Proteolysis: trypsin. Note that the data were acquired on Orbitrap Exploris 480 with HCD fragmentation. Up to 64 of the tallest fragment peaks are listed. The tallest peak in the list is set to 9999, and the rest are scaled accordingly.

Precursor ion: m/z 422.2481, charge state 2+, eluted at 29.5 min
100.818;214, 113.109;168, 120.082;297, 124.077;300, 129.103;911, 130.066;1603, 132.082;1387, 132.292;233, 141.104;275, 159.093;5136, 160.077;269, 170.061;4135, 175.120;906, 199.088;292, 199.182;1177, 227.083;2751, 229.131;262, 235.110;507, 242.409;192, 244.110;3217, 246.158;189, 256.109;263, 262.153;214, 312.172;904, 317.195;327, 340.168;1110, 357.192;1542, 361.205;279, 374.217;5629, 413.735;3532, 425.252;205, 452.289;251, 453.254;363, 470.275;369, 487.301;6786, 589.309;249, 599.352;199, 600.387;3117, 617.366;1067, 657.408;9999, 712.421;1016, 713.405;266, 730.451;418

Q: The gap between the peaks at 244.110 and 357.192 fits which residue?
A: It works out to 113.082, which fits leucine or isoleucine (L/I) (residue mass 113.084).

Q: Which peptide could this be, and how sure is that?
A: WGLLGAAR, probability 99%

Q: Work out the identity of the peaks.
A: 657.408 y7, 487.301 y5, 374.217 y4, 159.093 imm W, 413.735 parent-NH3^2, 244.110 b2, 600.387 y6, 357.192 b3, 175.120 y1, 470.275 b4, 317.195 y3, 229.131 y2-NH3, 246.158 y2

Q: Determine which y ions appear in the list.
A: y1, y2, y3, y4, y5, y6 and y7.